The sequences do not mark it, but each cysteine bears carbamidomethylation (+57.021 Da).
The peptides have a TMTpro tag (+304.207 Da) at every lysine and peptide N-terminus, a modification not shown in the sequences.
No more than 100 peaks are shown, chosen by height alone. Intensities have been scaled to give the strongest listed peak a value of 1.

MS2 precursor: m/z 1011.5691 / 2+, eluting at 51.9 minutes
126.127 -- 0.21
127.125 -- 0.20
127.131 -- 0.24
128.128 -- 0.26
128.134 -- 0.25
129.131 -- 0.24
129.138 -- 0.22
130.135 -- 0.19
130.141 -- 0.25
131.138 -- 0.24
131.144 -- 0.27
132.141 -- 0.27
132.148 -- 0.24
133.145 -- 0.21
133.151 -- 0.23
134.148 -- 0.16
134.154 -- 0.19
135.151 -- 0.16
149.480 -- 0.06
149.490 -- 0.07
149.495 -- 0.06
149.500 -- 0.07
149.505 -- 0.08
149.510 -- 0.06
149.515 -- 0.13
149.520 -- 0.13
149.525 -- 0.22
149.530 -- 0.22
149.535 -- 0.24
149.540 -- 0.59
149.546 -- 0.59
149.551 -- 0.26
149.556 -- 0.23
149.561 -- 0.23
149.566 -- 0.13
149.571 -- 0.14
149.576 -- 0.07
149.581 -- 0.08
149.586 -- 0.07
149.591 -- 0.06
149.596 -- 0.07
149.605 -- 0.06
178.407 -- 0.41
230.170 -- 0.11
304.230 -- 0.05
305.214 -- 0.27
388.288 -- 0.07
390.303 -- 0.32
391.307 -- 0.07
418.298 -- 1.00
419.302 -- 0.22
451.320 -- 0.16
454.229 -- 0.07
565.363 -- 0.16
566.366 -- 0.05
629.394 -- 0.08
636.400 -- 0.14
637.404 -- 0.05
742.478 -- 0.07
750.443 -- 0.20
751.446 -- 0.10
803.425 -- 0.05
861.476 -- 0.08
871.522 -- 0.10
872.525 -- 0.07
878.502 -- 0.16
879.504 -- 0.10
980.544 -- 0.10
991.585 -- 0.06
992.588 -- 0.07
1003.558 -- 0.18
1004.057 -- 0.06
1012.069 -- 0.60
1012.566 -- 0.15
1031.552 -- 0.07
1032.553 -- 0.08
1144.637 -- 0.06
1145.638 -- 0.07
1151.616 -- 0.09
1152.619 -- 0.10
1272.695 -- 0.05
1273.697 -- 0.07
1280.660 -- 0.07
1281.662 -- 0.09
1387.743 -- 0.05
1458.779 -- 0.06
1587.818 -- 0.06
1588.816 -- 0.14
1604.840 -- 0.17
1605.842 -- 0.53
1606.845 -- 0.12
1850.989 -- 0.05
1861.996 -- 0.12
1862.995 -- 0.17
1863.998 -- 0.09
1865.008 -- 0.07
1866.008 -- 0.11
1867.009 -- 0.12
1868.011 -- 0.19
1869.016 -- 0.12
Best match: LPNLECIQNANK, probability 0.99
Mods: only the fixed ones
Chemical formula: C75[13C]14H150N20[15N]4O26S
Calculated mass: 2021.1225 Da
Precursor error: +0.6 ppm
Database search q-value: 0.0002
Source protein: E3 ubiquitin-protein ligase UBR5 (UBR5, O95071)
Organism: Homo sapiens
Order taken from the database: P2-N3
Identified fragments:
451.320  y(1) +K
565.363  y(2) +N
636.400  y(3) +A
750.443  y(4) +N
878.502  y(5) +Q
991.585  y(6) +I
1151.616  y(7) +C
1280.660  y(8) +E
1604.840  y(11) +PNL
418.298  b(1) +L
629.394  b(3) +PN
742.478  b(4) +L
871.522  b(5) +E
1031.552  b(6) +C
1144.637  b(7) +I
1272.695  b(8) +Q
861.476  y(5)-NH3
1587.818  y(11)-NH3
390.303  a(1)
1003.558  a(6)
454.229  PNLE internal
305.214  cleaved tag
126.127  reporter ion
127.125  reporter ion
127.131  reporter ion
128.128  reporter ion
128.134  reporter ion
129.131  reporter ion
129.138  reporter ion
130.135  reporter ion
130.141  reporter ion
131.138  reporter ion
131.144  reporter ion
132.141  reporter ion
132.148  reporter ion
133.145  reporter ion
133.151  reporter ion
134.148  reporter ion
134.154  reporter ion
135.151  reporter ion
391.307  a(1) 13C
419.302  b(1) 13C
566.366  y(2) 13C
637.404  y(3) 13C
751.446  y(4) 13C
872.525  b(5) 13C
879.504  y(5) 13C
992.588  y(6) 13C
1032.553  b(6) 13C
1145.638  b(7) 13C
1152.619  y(7) 13C
1273.697  b(8) 13C
1281.662  y(8) 13C

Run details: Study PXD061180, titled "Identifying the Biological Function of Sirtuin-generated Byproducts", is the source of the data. The specimen is from Homo sapiens. The protease used was trypsin. These are HCD spectra acquired on Orbitrap Fusion Lumos.